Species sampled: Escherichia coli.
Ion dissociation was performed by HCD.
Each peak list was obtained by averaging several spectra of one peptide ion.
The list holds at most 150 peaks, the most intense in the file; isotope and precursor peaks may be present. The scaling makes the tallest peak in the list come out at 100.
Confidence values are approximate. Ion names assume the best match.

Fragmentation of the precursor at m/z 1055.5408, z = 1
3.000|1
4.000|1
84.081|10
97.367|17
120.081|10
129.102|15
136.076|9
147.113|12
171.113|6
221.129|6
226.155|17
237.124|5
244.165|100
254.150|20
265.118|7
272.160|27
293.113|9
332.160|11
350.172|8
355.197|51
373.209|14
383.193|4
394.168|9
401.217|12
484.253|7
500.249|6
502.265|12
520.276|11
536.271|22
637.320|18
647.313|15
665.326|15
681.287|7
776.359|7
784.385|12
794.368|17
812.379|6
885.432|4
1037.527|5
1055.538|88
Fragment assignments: [(147.113, "y1 +K"), (244.165, "y2 +P"), (373.209, "y3 +E"), (536.271, "y4 +Y"), (637.320, "y5 +T"), (784.385, "y6 +F"), (885.432, "y7 +T"), (171.113, "b2 +GL"), (272.160, "b3 +T"), (520.276, "b5 +FT"), (812.379, "b7 +YE"), (129.102, "y1-H2O"), (226.155, "y2-H2O"), (355.197, "y3-H2O"), (401.217, "b4-H2O"), (502.265, "b5-H2O"), (665.326, "b6-H2O"), (794.368, "b7-H2O"), (1037.527, "p-H2O"), (1055.538, "p"), (237.124, "internal-TY-CO"), (265.118, "internal-TY"), (293.113, "internal-YE"), (332.160, "internal-TFT-H2O"), (350.172, "internal-TFT"), (84.081, "immonium K-NH3"), (120.081, "immonium F"), (136.076, "immonium Y")]
Leading candidate: GLTFTYEPK (prob. 0.99)
Molecular formula: C50H74N10O15 | Explained intensity: 84% | Backbone bonds with an ion: 7 of 8 | Protein: Tryptophanase (tnaA, P0A853) | Order not shown by the fragments: G1-L2